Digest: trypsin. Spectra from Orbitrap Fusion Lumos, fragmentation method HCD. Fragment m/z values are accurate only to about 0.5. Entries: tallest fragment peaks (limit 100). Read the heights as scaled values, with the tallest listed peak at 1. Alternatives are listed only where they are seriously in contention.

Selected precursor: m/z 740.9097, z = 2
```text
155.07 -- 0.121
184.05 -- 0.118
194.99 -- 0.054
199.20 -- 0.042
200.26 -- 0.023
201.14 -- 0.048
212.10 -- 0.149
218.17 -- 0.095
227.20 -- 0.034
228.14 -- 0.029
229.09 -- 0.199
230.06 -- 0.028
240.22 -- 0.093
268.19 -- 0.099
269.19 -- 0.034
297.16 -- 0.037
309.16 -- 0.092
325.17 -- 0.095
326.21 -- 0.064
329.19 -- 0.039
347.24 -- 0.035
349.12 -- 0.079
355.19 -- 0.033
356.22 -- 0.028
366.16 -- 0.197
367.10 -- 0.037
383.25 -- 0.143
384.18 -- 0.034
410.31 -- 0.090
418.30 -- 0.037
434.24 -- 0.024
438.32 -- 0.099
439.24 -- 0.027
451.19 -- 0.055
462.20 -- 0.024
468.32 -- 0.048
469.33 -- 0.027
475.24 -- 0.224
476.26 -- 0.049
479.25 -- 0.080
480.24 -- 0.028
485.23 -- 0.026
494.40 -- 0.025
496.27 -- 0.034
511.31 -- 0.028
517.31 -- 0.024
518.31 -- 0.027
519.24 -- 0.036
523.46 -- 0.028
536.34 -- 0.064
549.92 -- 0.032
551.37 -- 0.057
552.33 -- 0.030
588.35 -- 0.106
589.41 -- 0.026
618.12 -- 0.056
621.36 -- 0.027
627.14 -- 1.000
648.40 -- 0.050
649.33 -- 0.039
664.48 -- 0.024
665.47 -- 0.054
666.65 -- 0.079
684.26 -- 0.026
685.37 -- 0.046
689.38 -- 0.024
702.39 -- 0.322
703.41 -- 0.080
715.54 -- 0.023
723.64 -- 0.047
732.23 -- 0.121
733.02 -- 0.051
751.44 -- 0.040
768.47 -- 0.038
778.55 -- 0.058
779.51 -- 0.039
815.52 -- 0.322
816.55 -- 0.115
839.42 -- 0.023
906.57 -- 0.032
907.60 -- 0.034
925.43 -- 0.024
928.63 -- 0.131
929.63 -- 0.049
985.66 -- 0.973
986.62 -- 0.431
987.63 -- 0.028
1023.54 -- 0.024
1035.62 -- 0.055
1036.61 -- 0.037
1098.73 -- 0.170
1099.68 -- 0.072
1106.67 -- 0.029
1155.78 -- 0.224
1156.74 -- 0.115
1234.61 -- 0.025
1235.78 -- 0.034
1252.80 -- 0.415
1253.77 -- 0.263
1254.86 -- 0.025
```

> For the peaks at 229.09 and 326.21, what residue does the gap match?
The match is proline (P): gap 97.12, residue mass 97.05.

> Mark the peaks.
y2+ 218.17, y3+ 347.24, y4+ 418.30, y5+ 475.24, y6+ 588.35, y7+ 702.39, y8+ 815.52, y9+ 928.63, y10+ 985.66, y11+ 1098.73, y11++ 549.92, y12+ 1155.78, y13+ 1252.80, y13++ 627.14, b2+ 229.09, b3+ 326.21, b4+ 383.25, b5+ 496.27, b8+ 779.51, y7-NH3+ 685.37, b2-NH3+ 212.10, b3-NH3+ 309.16, b4-NH3+ 366.16, b5-NH3+ 479.25, b6-NH3+ 536.34, b7-H2O+ 648.40, a4+ 355.19, a5+ 468.32, a11+ 1035.62, a12+ 1106.67, p-H2O++ 732.23, b4-NH3+ isotope 367.10, b4+ isotope 384.18, y5+ isotope 476.26, b5-NH3+ isotope 480.24, y6+ isotope 589.41, y7+ isotope 703.41, y8+ isotope 816.55, y9+ isotope 929.63, y10+ isotope 986.62, y11+ isotope 1099.68, y12+ isotope 1156.74, y13+ isotope 1253.77

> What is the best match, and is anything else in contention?
NNPGIGLINIGAEAK - near certain, 99%

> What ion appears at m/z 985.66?
The ion at m/z 985.66 is y10+, corresponding to the last 10 residues (GLINIGAEAK), charge 1+.

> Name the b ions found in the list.
b2, b3, b4, b5 and b8.

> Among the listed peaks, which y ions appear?
y2, y3, y4, y5, y6, y7, y8, y9, y10, y11, y12 and y13.